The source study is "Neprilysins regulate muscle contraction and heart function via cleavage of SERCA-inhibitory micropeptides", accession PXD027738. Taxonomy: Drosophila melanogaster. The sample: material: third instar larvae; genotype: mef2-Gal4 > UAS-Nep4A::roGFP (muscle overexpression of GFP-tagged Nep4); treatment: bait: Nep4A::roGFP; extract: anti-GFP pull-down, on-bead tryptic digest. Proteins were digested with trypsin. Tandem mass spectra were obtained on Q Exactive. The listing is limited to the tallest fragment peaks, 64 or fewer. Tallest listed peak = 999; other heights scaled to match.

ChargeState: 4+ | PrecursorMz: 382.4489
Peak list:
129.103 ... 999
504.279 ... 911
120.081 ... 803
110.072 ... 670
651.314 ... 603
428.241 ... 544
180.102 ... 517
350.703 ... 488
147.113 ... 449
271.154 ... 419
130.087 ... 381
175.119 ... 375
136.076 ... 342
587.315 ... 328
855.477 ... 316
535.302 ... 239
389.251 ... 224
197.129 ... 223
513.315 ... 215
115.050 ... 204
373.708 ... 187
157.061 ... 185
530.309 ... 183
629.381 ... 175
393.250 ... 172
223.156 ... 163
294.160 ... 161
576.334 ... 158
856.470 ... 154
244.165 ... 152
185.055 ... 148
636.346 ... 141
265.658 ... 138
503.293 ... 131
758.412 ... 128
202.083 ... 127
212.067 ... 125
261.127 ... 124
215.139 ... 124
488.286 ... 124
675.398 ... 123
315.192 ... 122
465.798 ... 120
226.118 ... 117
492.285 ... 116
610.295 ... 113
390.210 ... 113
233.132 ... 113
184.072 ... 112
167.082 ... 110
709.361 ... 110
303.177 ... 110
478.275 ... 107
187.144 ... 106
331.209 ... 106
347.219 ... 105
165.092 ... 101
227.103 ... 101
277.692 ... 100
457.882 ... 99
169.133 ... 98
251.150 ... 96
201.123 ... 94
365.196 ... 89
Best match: SNNNNKPEVHFVK
Probability correct: 99%
Not ruled out: none in contention
PTMs: none
Calculated mass: 1525.7637 Da
Share of listed intensity explained: 39%
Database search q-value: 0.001
Protein: RE40518p (TwdlM, Q9VBE2)
Species: Drosophila melanogaster
Neutral mass: 1525.766 Da
Residues whose order the peaks leave open: S1-N2, P7-E8, F11-V12
Interpreted peaks: y1-H2O = 129.103 | Imm-F = 120.081 | Imm-H = 110.072 | y7^2 = 428.241 | y1 = 147.113 | y1-NH3 = 130.087 | y7 = 855.477 | y3^2 = 197.129 | y4 = 530.309 | y5 = 629.381 | y3 = 393.250 | b2-NH3 = 185.055 | y4^2 = 265.658 | b2 = 202.083 | y5^2 = 315.192 | y8^2 = 492.285 | PEVHF internal = 610.295 | b2-H2O = 184.072